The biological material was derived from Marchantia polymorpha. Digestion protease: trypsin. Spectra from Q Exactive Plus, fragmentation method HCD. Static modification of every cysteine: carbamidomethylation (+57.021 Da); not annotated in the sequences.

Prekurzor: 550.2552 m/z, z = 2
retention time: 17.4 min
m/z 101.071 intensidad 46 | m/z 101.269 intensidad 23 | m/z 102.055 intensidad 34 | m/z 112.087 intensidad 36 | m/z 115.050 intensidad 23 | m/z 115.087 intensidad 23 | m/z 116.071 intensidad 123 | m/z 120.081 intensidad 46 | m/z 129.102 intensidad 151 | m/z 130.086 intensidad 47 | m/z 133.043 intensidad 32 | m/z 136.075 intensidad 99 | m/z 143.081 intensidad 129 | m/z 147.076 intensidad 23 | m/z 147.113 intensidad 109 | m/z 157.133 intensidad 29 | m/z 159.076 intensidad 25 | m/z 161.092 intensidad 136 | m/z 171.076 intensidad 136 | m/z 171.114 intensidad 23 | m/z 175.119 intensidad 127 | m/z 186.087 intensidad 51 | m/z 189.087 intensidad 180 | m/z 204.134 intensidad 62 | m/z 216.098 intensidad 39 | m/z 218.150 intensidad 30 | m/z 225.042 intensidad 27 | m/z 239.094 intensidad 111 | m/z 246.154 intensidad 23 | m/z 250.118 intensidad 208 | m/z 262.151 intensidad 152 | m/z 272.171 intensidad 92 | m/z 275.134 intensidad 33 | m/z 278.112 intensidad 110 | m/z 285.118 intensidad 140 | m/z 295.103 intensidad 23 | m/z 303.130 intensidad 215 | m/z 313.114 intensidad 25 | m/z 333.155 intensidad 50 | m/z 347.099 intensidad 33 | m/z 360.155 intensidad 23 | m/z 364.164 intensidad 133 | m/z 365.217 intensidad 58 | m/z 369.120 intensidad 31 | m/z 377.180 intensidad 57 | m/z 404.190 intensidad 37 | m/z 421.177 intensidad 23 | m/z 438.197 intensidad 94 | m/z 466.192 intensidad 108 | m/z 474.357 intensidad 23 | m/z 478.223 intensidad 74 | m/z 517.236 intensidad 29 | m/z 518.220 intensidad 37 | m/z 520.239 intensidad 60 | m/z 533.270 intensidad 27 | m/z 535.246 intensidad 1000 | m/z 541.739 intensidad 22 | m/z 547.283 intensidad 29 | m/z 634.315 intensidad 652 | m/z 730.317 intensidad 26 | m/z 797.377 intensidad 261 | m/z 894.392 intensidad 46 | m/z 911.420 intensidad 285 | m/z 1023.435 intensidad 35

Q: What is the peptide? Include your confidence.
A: STNYVGSESR
Assignment confidence: very strong
Not ruled out: -

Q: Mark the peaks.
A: y5 = 535.246, y6 = 634.315, y8 = 911.420, y7 = 797.377, b3 = 303.130, NY-CO internal = 250.118, b2 = 189.087, y2 = 262.151, b3-H2O = 285.118, a2 = 161.092, b2-H2O = 171.076, y1 = 175.119, NY internal = 278.112, b4 = 466.192, Imm-Y = 136.075, a4 = 438.197, y4 = 478.223, NYV internal = 377.180, y8-NH3 = 894.392, TN internal = 216.098, y5-NH3 = 518.220, Imm-R-NH3 = 112.087, Imm-E = 102.055, a3 = 275.134, y5-H2O = 517.236, p-NH3++ = 541.739